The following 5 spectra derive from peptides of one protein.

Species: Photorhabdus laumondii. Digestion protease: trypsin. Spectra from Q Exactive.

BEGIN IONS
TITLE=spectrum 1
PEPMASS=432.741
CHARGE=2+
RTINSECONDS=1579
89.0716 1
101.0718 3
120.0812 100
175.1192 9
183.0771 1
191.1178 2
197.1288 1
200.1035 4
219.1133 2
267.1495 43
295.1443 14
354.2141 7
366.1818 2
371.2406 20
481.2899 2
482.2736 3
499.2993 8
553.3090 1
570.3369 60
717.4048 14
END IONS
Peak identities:
ion	m/z
immonium F	120.0812
y(5)	570.3369
a(2)	267.1495
y(3)	371.2406
y(6)	717.4048
b(2)	295.1443
y(1)	175.1192
y(4)	499.2993
y(3)-NH3	354.2141
AQ internal	200.1035
immonium Q	101.0718
y(4)-NH3	482.2736
b(3)	366.1818
y(4)-H2O	481.2899
FA internal	219.1133
FA-CO internal	191.1178
PV internal	197.1288
y(5)-NH3	553.3090
Assignment: FFAQPVR (prob. 0.99)

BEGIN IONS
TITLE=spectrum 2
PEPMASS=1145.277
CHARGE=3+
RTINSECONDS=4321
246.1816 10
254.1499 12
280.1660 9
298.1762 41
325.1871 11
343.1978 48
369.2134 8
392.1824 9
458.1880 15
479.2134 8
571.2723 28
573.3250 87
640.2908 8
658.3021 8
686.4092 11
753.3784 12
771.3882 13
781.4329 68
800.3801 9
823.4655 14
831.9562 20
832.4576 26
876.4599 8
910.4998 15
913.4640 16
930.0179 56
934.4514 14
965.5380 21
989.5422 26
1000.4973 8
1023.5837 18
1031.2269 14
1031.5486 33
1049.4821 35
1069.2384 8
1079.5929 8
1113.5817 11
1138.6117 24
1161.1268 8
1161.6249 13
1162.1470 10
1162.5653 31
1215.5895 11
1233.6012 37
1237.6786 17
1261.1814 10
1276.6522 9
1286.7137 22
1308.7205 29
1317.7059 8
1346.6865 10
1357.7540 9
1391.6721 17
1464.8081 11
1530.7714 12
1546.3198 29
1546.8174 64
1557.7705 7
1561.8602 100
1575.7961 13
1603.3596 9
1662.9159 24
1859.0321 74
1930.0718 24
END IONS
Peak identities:
ion	m/z
y(15)	1561.8602
y(5)	573.3250
y(18)	1859.0321
y(15)²⁺	781.4329
y(30)²⁺ M+1	1546.8174
y(18)²⁺	930.0179
b(3)	343.1978
LPS internal	298.1762
y(30)³⁺ M+1	1031.5486
y(12)	1308.7205
y(30)²⁺	1546.3198
PSGSEL internal	571.2723
y(16)²⁺ M+1	832.4576
y(16)	1662.9159
y(10)	1138.6117
y(19)	1930.0718
y(19)²⁺	965.5380
y(16)²⁺	831.9562
y(9)	1023.5837
y(11)	1237.6786
b(13)	1391.6721
b(9)	913.4640
y(8)	910.4998
PSGSE internal	458.1880
y(7)	823.4655
y(30)³⁺	1031.2269
y(22)²⁺ M+1	1161.6249
b(15)	1575.7961
PGV internal	254.1499
y(6)	686.4092
b(3)-H2O	325.1871
b(11)	1113.5817
y(14)	1464.8081
y(2)	246.1816
y(24)²⁺	1261.1814
b(8)	800.3801
LYD internal	392.1824
b(12)	1276.6522
LPS-H2O internal	280.1660
SLYD internal	479.2134
APVT internal	369.2134
b(10)	1000.4973
y(22)²⁺	1161.1268
y(21)²⁺	1079.5929
b(15)-H2O	1557.7705
Assignment: TQLPSGSELSLYDIAPVTPGVAVDLSHIPTEVK (prob. 0.99)

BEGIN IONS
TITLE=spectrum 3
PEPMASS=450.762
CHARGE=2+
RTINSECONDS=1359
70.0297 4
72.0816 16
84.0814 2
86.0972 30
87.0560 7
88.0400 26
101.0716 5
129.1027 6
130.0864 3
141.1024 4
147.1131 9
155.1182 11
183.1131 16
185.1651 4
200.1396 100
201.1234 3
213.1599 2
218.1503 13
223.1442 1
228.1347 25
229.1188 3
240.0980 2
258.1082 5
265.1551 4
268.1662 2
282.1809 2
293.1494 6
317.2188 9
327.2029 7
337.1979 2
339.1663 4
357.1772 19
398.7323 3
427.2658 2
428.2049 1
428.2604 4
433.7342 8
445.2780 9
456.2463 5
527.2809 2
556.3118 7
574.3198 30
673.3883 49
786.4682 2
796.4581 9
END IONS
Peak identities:
ion	m/z
a(2)	200.1396
y(6)	673.3883
immonium L/I	86.0972
y(5)	574.3198
b(2)	228.1347
VEQ internal	357.1772
immonium V	72.0816
y(2)	218.1503
y(1)	147.1131
y(4)	445.2780
y(3)	317.2188
a(1)	87.0560
y(5)-H2O	556.3118
b(3)	327.2029
y(1)-H2O	129.1027
b(4)	456.2463
EQ internal	258.1082
immonium Q	101.0716
VEQ-H2O internal	339.1663
LV-CO internal	185.1651
VE internal	229.1188
y(2)-NH3	201.1234
y(1)-NH3	130.0864
y(4)-H2O	427.2658
y(7)	786.4682
y(6)²⁺	337.1979
immonium K-NH3	84.0814
EQ-H2O internal	240.0980
LV internal	213.1599
y(4)²⁺	223.1442
Assignment: NLVEQVAK (prob. 0.99)

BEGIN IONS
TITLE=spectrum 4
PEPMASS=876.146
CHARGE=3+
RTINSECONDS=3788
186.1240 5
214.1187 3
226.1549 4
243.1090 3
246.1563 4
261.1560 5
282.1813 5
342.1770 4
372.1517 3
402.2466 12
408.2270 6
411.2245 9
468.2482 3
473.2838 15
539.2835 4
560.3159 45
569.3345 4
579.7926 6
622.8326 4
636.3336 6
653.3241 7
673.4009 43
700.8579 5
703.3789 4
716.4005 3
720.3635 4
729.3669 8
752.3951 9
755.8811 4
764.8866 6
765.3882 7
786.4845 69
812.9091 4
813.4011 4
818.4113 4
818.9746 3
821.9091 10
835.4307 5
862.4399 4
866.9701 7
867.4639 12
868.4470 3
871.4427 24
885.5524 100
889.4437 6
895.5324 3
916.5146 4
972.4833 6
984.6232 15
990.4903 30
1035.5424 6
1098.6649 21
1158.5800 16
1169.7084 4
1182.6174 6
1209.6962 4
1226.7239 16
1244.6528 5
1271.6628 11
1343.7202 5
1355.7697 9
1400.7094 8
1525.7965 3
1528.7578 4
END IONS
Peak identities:
ion	m/z
y(9)	885.5524
y(8)	786.4845
y(6)	560.3159
y(7)	673.4009
b(10)	990.4903
b(18)²⁺	871.4427
y(11)	1098.6649
y(13)	1226.7239
b(12)	1158.5800
y(5)	473.2838
y(10)	984.6232
y(4)	402.2466
b(13)	1271.6628
b(17)²⁺	821.9091
PALE internal	411.2245
y(14)	1355.7697
b(15)²⁺	729.3669
b(14)	1400.7094
b(16)²⁺ M+1	765.3882
b(10)-H2O	972.4833
b(25)-NH3²⁺	1182.6174
b(12)²⁺	579.7926
b(9)	889.4437
b(13)²⁺	636.3336
b(16)²⁺	764.8866
b(3)-NH3	282.1813
b(14)²⁺	700.8579
KG internal	186.1240
b(16)	1528.7578
b(17)-NH3²⁺	813.4011
y(2)	246.1563
b(7)	703.3789
GANV internal	342.1770
b(8)	818.4113
b(16)-H2O²⁺	755.8811
y(12)	1169.7084
PALEGA internal	539.2835
y(13)-NH3	1209.6962
b(15)-H2O²⁺	720.3635
b(18)-H2O²⁺	862.4399
b(17)-H2O²⁺	812.9091
NV internal	214.1187
GAN internal	243.1090
EGAN internal	372.1517
PALEG internal	468.2482
y(17)²⁺	818.9746
Assignment: IKGFAGEDATPALEGANVVLISAGVAR (prob. 0.99)
Further peaks fit a co-eluting peptide: KPETLFTVAQEVFNK, 2+, precursor 875.97. Ions: b(2) 226.1549, y(2) 261.1560, y(3) 408.2270, b(5) 569.3345, b(6) 716.4005, y(7) 835.4307, b(8) 916.5146, y(9) 1035.5424, b(11) 1244.6528, b(12) 1343.7202, y(13) 1525.7965

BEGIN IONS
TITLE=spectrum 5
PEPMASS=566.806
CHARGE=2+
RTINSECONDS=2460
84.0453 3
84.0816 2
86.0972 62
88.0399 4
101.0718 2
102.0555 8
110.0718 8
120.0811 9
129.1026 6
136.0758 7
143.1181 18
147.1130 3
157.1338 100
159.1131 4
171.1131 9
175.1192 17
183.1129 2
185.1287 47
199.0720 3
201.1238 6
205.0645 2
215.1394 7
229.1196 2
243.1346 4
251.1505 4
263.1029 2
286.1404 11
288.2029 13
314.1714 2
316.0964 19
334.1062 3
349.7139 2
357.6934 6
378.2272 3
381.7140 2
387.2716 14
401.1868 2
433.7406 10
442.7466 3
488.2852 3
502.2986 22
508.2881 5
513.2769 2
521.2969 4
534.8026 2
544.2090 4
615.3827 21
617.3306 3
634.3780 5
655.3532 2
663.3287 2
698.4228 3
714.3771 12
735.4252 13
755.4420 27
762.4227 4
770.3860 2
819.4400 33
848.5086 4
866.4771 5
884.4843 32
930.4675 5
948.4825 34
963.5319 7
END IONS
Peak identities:
ion	m/z
a(2)	157.1338
immonium L/I	86.0972
b(2)	185.1287
y(8)	948.4825
y(7)	819.4400
y(8)-CH4SO	884.4843
y(7)-CH4SO	755.4420
y(4)	502.2986
y(5)	615.3827
EGM(+15.99)-H2O internal	316.0964
y(1)	175.1192
y(3)	387.2716
y(2)	288.2029
immonium E	102.0555
LE-CO internal	215.1394
LD-CO internal	201.1238
y(8)-H2O	930.4675
LE internal	243.1346
y(6)	762.4227
immonium D	88.0399
immonium E-H2O	84.0453
y(6)-CH4SO	698.4228
EGM(+15.99) internal	334.1062
y(6)-CH4SO²⁺	349.7139
b(3)	314.1714
LD internal	229.1196
prec-CH4SO²⁺	534.8026
y(6)²⁺	381.7140
GM(+15.99) internal	205.0645
Assignment: ALEGM(+15.99)LDVLR (prob. 0.99)

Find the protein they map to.
Malate dehydrogenase (mdh, Q7MYW9).

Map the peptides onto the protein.
TQLPSGSELSLYDIAPVTPGVAVDLSHIPTEVK (22-54), IKGFAGEDATPALEGANVVLISAGVAR (55-81), NLVEQVAK (100-107), FFAQPVR (263-269), ALEGMLDVLR (291-300).

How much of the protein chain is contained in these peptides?
Residues covered: 85; residues in the protein: 312; coverage: 27%.